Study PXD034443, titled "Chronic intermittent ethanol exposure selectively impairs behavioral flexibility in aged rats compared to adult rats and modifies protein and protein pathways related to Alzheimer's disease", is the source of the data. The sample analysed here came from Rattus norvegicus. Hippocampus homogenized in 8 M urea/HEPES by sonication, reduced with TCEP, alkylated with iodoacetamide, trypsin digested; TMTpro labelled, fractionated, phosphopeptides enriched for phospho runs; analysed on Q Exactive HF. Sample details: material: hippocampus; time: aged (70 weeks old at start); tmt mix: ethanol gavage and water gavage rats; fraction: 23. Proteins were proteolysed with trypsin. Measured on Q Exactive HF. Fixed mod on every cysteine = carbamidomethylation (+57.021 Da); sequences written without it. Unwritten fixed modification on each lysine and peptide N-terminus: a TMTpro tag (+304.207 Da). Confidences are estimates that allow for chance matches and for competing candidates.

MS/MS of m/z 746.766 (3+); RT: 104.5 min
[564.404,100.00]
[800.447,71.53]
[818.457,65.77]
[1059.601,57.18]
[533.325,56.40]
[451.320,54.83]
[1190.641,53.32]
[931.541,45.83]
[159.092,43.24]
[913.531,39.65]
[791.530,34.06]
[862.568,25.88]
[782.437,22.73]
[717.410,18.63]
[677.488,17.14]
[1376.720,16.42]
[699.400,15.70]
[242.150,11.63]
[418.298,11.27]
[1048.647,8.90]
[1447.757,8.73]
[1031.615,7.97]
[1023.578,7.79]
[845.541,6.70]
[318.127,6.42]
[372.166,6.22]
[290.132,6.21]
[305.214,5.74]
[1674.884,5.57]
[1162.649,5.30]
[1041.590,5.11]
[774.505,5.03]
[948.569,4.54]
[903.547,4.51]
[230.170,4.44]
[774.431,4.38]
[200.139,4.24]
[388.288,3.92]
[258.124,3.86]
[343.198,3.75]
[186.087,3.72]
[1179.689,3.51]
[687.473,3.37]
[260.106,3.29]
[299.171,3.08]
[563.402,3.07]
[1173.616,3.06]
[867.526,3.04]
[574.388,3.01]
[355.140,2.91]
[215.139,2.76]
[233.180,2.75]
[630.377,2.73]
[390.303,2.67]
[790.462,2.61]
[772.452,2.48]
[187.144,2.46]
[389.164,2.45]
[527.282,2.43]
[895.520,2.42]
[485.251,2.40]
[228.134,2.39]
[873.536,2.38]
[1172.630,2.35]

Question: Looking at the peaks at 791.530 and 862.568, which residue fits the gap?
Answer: Observed 71.038, residue mass 71.037, matched to alanine (A).

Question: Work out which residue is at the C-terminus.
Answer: Lysine [K].

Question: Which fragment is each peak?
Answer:
| m/z | ion |
|---|---|
| 451.320 | y1+ |
| 564.404 | y2+ |
| 677.488 | y3+ |
| 791.530 | y4+ |
| 862.568 | y5+ |
| 1048.647 | y6+ |
| 1179.689 | y7+ |
| 418.298 | b1+ |
| 533.325 | b2+ |
| 630.377 | b3+ |
| 717.410 | b4+ |
| 818.457 | b5+ |
| 931.541 | b6+ |
| 1059.601 | b7+ |
| 1190.641 | b8+ |
| 1376.720 | b9+ |
| 1447.757 | b10+ |
| 1674.884 | b12+ |
| 774.505 | y4-NH3+ |
| 845.541 | y5-NH3+ |
| 1031.615 | y6-NH3+ |
| 699.400 | b4-H2O+ |
| 800.447 | b5-H2O+ |
| 913.531 | b6-H2O+ |
| 1041.590 | b7-H2O+ |
| 1172.630 | b8-H2O+ |
| 1173.616 | b8-NH3+ |
| 390.303 | a1+ |
| 790.462 | a5+ |
| 903.547 | a6+ |
| 1162.649 | a8+ |
| 186.087 | AN internal |
| 187.144 | TL-CO internal |
| 200.139 | NI-CO internal |
| 215.139 | TL internal |
| 228.134 | NI internal |
| 242.150 | LQ internal |
| 258.124 | WA internal |
| 260.106 | QM internal |
| 290.132 | MW-CO internal |
| 299.171 | ANI internal |
| 318.127 | MW internal |
| 343.198 | TLQ internal |
| 372.166 | WAN internal |
| 389.164 | MWA internal |
| 485.251 | WANI internal |
| 527.282 | PSTLQ internal |
| 159.092 | imm(W) |
| 305.214 | intact tag |

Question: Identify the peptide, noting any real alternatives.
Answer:
* IDPSTLQMWANILK: firm

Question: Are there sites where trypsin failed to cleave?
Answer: It has none.

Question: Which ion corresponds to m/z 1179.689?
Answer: The identity of the m/z 1179.689 peak is y7+: the last 7 residues (MWANILK), charge 1+.